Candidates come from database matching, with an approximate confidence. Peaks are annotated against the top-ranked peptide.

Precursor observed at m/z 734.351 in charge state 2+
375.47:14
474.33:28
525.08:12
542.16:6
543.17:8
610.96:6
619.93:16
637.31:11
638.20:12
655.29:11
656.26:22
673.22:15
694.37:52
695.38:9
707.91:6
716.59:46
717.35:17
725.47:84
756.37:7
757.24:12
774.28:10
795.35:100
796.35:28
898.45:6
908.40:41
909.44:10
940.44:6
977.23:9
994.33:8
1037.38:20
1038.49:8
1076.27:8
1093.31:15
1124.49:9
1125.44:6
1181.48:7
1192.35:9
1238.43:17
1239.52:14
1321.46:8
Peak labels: 474.33 y4, 542.16 b6-H2O, 543.17 b6-NH3, 610.96 y12-H2O^2, 619.93 y12^2, 637.31 y5, 655.29 b7-H2O, 656.26 b7-NH3, 673.22 b7, 694.37 y6, 695.38 y6 M+1, 725.47 precursor-H2O^2, 756.37 b8-H2O, 757.24 b8-NH3, 774.28 b8, 795.35 y7, 796.35 y7 M+1, 908.40 y8, 909.44 y8 M+1, 977.23 b10-NH3, 994.33 b10, 1037.38 y9, 1038.49 y9 M+1, 1076.27 b11-NH3, 1093.31 b11, 1124.49 y10, 1125.44 y10 M+1, 1181.48 y11, 1192.35 b12, 1238.43 y12, 1239.52 y12 M+1, 1321.46 b13
Shortlist:
- DNGGSEITGYVVEK (99%)
Molecular formula: C62H98N16O25; Calculated monoisotopic mass: 1466.6889 Da; Intensity explained: 84%; Backbone bonds with an ion: 12 of 13; Order taken from the database: D1-N2

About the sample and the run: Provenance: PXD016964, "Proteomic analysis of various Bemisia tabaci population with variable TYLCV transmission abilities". The sample was prepared from Bemisia tabaci. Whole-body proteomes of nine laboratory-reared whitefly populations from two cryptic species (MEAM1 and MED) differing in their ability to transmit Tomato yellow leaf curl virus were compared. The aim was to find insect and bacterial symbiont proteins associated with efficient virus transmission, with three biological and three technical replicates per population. Sample conditions: material: whole adult insects; medium: cotton seedlings. Proteins were cut into peptides with trypsin. Mass spectrometer used: LTQ Orbitrap Velos. Fragments were measured at unit resolution, so match them within 0.5 m/z.